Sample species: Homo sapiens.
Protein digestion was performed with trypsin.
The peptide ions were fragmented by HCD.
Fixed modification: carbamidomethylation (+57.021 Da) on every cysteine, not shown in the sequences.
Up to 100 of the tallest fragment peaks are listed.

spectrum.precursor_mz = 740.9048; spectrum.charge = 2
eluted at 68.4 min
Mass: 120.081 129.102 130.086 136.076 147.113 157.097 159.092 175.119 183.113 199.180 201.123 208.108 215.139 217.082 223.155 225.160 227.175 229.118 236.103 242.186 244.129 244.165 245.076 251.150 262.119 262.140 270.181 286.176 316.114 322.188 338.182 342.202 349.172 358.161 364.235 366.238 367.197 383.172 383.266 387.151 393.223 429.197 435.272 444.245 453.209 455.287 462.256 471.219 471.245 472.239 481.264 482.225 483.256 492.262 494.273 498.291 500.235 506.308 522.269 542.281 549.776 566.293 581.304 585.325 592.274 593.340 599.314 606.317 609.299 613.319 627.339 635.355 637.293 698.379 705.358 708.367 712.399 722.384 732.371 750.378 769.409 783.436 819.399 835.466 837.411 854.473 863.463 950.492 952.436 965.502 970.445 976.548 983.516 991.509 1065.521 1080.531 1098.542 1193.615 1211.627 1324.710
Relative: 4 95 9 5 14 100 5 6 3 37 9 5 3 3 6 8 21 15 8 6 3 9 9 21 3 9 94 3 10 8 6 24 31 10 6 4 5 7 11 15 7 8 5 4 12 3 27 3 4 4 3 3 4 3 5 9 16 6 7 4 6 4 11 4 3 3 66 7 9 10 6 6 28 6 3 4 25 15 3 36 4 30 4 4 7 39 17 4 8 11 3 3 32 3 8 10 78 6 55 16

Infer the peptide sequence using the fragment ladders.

From precursor m/z 740.9048 and charge 2+, the neutral mass comes to 1479.795 Da.

y ions read from the C-terminal end; the starting point is water plus a proton (19.018):
y1 147.113: +128.095 = K
y2 262.140: +115.027 = D
y3 349.172: +87.032 = S
y4 462.256: +113.084 = L/I
y5 599.314: +137.058 = H
y6 712.399: +113.085 = L/I
y7 783.436: +71.037 = A
y8 854.473: +71.037 = A
y9 983.516: +129.043 = E
y10 1098.542: +115.026 = D
y11 1211.627: +113.085 = L/I
y12 1324.710: +113.083 = L/I
Step from the final y ion to the whole peptide (MH+): 156.09 = a gap, perhaps R, or G + V

For the b series, read from the N-terminus and start from a proton (1.007):
b 157.097: +156.090 = a gap, perhaps R, or G + V
b 270.181: +113.084 = L/I
b 383.266: +113.085 = L/I
b 498.291: +115.025 = D
b 627.339: +129.048 = E
b 698.379: +71.040 = A
b 769.409: +71.030 = A

Putting the steps together: [156.090]LLDEAALHLSDK. This is not a full sequence. L stands for leucine or isoleucine, which have the same mass.

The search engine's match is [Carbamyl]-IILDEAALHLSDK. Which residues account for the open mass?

The gap of 156.090 is [Carbamyl]-I, calculated 156.090.
Total: 1479.793 Da calculated, 1479.795 Da from the precursor.

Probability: 99%
Marked peaks:
129.102  a1+
130.086  y1-NH3+
147.113  y1+
157.097  b1+
183.113  internal LS-H2O
199.180  internal IL-CO
201.123  internal LS
217.082  internal DE-CO
223.155  internal LH-CO
227.175  internal IL
229.118  internal LD
242.186  a2+
244.129  y2-H2O+
245.076  internal DE
251.150  internal LH
262.140  y2+
270.181  b2+
316.114  internal DEA
322.188  internal ALH
338.182  internal HLS
342.202  internal ILD
349.172  y3+
358.161  internal LDE
364.235  internal LHL
383.266  b3+
387.151  internal DEAA
393.223  internal AALH
429.197  internal LDEA
435.272  internal ALHL
444.245  y4-H2O+
453.209  internal HLSD
462.256  y4+
471.245  internal ILDE
483.256  y9-H2O++
492.262  y9++
498.291  b4+
549.776  y10++
581.304  y5-H2O+
599.314  y5+
606.317  y11++
627.339  b5+
698.379  b6+
712.399  y6+
769.409  b7+
783.436  y7+
854.473  y8+
965.502  y9-H2O+
983.516  y9+
1080.531  y10-H2O+
1098.542  y10+
1193.615  y11-H2O+
1211.627  y11+
1324.710  y12+